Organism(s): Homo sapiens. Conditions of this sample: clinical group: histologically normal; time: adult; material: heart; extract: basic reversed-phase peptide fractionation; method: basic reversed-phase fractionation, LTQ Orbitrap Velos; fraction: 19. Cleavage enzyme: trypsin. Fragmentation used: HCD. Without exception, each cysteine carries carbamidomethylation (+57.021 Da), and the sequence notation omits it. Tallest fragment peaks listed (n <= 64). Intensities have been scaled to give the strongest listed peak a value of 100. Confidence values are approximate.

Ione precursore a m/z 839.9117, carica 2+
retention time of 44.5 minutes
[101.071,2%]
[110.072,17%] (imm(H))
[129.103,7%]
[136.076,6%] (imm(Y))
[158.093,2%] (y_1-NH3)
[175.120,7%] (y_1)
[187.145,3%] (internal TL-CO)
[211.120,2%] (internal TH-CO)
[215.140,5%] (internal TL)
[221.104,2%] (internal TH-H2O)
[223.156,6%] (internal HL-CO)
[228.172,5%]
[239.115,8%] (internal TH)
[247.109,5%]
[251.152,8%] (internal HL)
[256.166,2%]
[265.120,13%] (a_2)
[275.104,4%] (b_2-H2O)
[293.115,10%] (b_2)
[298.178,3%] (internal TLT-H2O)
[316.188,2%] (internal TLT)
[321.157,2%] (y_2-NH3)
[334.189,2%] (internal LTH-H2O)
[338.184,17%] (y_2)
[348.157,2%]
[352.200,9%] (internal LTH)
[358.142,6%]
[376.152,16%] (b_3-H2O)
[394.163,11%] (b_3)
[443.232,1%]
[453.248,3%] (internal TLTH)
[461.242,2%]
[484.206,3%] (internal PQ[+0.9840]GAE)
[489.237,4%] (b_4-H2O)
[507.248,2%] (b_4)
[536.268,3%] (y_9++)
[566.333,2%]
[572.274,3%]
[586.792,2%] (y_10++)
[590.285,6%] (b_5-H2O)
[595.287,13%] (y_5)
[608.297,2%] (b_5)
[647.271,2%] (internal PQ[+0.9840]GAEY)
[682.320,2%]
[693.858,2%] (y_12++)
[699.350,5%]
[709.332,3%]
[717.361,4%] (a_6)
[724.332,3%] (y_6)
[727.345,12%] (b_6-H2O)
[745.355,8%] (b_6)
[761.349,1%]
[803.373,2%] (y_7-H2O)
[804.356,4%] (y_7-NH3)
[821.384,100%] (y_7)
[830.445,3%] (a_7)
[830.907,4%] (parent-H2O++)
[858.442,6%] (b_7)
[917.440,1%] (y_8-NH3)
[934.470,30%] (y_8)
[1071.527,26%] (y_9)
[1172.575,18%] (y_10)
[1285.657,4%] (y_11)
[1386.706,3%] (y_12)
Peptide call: EYTLTHLPQ[+0.9840]GAEYR, 99%
Calculated mass: 1677.7999 Da
Error: +5.4 ppm
Share of listed intensity explained: 90%
Backbone bonds with an ion: 10 of 13
Source protein: Titin (TTN, Q8WZ42)
Organism: Homo sapiens